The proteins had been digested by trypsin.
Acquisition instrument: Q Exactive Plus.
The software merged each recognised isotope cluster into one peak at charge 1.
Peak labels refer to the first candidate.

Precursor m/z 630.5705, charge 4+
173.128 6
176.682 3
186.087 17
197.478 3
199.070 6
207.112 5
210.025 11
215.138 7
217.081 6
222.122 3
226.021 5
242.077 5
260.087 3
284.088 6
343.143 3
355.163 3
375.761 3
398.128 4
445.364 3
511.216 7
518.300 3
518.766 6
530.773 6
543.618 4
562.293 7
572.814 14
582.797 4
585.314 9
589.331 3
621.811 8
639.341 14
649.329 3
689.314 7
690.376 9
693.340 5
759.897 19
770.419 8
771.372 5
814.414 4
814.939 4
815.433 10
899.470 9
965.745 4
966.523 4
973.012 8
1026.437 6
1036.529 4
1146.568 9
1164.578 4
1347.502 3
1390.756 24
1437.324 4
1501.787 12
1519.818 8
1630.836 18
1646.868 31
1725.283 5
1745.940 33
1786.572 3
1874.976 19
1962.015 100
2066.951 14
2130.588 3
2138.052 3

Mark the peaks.
1962.015 y18, 1745.940 y16, 1646.868 y15, 1390.756 y13, 1874.976 y17, 186.087 b2, 639.341 y12^2, 1501.787 y14-NH3, 815.433 y15-NH3^2, 585.314 y6, 1146.568 y11-H2O, 899.470 y9, 770.419 y8, 518.766 y10^2, 199.070 SE-H2O internal, 217.081 SE internal, 284.088 b3-NH3, 242.077 DGS-H2O internal, 1164.578 y11, 1036.529 y10, 582.797 y11^2, 814.939 y15-H2O^2, 260.087 DGS internal

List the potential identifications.
NADGSISEVQQLIQHEGKGPNAAR
Estimated confidence: secure, 99%
Alternatives: none close